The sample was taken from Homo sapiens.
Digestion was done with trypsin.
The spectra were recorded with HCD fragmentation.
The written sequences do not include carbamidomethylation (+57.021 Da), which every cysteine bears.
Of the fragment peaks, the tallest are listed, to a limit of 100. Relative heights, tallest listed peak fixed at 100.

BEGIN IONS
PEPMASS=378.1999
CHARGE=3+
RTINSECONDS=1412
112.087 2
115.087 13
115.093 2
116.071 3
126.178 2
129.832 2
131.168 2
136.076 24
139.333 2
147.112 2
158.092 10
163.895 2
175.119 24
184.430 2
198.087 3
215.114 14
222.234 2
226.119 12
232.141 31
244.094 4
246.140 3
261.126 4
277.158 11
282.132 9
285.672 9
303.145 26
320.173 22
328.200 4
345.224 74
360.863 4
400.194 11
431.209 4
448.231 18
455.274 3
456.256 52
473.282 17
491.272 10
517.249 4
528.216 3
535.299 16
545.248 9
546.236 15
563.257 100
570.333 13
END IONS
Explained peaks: 175.119: y1 +R; 232.141: y2 +G; 345.224: y3 +L; 473.282: y4 +Q; 570.333: y5 +P; 285.672: y5^2; 320.173: b2 +YR; 448.231: b3 +Q; 563.257: b4 +D; 282.132: b4^2; 158.092: y1-NH3; 215.114: y2-NH3; 328.200: y3-NH3; 455.274: y4-H2O; 456.256: y4-NH3; 277.158: y5-NH3^2; 303.145: b2-NH3; 545.248: b4-H2O; 546.236: b4-NH3; 226.119: PQ internal; 244.094: QD internal; 400.194: RQD internal; 112.087: immonium R-NH3; 136.076: immonium Y
Best candidate: YRQDPQLGR 99%
PTMs: none; Elemental formula: C48H77N17O15; Calculated mass: 1131.5785 Da; Matched intensity: 86%; Bonds covered: 7 of 8; Organism: Homo sapiens; Residues whose order the peaks leave open: Y1-R2